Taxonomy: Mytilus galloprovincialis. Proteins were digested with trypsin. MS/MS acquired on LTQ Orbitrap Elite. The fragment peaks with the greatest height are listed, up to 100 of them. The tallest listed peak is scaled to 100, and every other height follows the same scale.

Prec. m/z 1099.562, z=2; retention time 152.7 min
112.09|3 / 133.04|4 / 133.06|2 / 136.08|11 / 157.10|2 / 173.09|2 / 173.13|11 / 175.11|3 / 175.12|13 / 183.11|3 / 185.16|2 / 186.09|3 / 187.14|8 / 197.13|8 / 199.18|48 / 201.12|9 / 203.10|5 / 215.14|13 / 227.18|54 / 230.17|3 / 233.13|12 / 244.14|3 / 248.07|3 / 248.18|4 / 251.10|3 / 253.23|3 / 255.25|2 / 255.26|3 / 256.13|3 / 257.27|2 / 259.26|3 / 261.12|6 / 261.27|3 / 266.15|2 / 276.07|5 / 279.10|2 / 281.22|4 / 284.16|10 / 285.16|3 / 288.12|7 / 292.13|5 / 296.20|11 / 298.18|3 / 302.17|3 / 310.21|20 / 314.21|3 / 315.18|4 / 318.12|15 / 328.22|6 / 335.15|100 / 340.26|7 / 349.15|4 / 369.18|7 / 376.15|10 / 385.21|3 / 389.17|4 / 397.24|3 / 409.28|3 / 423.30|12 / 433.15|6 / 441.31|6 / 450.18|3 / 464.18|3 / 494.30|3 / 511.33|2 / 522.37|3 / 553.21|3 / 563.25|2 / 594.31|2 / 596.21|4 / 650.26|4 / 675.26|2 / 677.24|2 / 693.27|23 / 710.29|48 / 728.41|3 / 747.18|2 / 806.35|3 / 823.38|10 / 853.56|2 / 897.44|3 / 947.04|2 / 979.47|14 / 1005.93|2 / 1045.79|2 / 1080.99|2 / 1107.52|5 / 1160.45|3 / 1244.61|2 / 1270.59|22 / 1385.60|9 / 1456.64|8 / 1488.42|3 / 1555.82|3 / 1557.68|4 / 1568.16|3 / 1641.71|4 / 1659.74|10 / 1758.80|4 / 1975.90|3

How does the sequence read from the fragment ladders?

Neutral mass 2197.109 Da (precursor m/z 1099.562, 2+).

From a start of water plus a proton (19.018), the y ions read from the C-terminal end:
y1 175.12: +156.10 = R
y2 335.15: +160.03 = C(+57.02)
y3 450.18: +115.03 = D
y5 710.29: +260.11 = a mass that would fit L/I + M(+15.99), or P + Y
y6 823.38: +113.09 = L/I
y? 979.47: +156.09 = a mass that would fit R, or G + V
y? 1107.52: +128.05 = Q
y? 1270.59: +163.07 = Y
y? 1385.60: +115.01 = D
y? 1456.64: +71.04 = A
Step from the last y ion to MH+: 741.48 = a stretch that the mass alone does not identify

The b series is read from the N-terminus and starts from a proton (1.007):
b2 227.18: +226.17 = a gap consistent with L/I + L/I
b3 340.26: +113.08 = L/I
b4 441.31: +101.05 = T

b 441.31 plus y 1456.64 differs from the neutral mass plus two protons by 301.17 = a stretch that the mass alone does not identify

Result: [gap 226.17]LT[gap 301.17]ADYQ[gap 156.09]L[gap 260.11]DC[+57.0215]R, incomplete where a mass is shown. Any L could be I.

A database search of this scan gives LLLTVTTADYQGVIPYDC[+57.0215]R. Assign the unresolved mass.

Gap 226.17 -> LL (226.168)
Gap 301.17 -> VTT (301.164)
Gap 156.09 -> GV (156.090)
Gap 260.11 -> PY (260.116)
Calculated mass 2197.109 Da; observed 2197.109 Da.

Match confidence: 99%
Fragment ions: {"112.09": "R-NH3 immonium", "133.04": "C(cam) immonium", "136.08": "Y immonium", "157.10": "GV internal", "173.09": "TA internal", "173.13": "TV-CO internal", "175.11": "TT-CO internal", "175.12": "y(1)", "183.11": "TV-H2O internal", "186.09": "QG internal", "187.14": "LT-CO internal", "197.13": "LT-H2O internal", "199.18": "a(2)", "201.12": "TV internal", "203.10": "TT internal", "215.14": "LT internal", "227.18": "b(2)", "233.13": "PY-CO internal", "248.07": "DC[+57.0215]-CO internal", "251.10": "DY-CO internal", "261.12": "PY internal", "276.07": "DC[+57.0215] internal", "279.10": "DY internal", "284.16": "TVT-H2O internal", "285.16": "QGV internal", "288.12": "TAD internal", "292.13": "YQ internal", "296.20": "LTV-H2O internal", "302.17": "TVT internal", "310.21": "VIP internal", "314.21": "LTV internal", "318.12": "y(2)-NH3", "328.22": "LLT internal", "335.15": "y(2)", "340.26": "b(3)", "349.15": "YQG internal", "376.15": "PYD internal", "389.17": "TTAD internal", "423.30": "b(4)-H2O", "433.15": "y(3)-NH3", "441.31": "b(4)", "450.18": "y(3)", "464.18": "DYQG internal", "522.37": "b(5)-H2O", "596.21": "y(4)-NH3", "693.27": "y(5)-NH3", "710.29": "y(5)", "806.35": "y(6)-NH3", "823.38": "y(6)", "979.47": "y(8)", "1107.52": "y(9)", "1270.59": "y(10)", "1385.60": "y(11)", "1456.64": "y(12)", "1641.71": "y(14)-NH3"}